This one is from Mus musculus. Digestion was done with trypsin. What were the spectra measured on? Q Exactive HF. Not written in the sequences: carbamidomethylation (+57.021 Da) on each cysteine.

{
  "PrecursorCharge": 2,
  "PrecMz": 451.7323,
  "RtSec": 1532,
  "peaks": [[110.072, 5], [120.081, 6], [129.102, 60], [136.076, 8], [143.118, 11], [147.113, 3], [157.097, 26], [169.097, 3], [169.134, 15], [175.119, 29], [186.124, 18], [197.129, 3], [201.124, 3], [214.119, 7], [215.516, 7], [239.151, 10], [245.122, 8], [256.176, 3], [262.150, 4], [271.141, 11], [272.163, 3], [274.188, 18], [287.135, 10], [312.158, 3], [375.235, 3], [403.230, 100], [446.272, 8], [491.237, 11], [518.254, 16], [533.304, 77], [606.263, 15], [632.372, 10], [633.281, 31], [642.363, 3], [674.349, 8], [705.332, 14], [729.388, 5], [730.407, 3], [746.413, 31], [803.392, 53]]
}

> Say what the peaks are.
  403.230 y3
  518.254 y4
  633.281 y5
  803.392 y7
  157.097 b2
  287.135 y2-NH3
  129.102 a2
  256.176 int VR

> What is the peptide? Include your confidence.
VGIDDVRE
Estimated probability: 99%

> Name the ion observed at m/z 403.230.
The peak at m/z 403.230 is the ion y3, which here means the last 3 residues (VRE), charge 1+.

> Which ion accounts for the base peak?
At m/z 403.230 the ion is y3, which denotes the last 3 residues (VRE), charge 1+.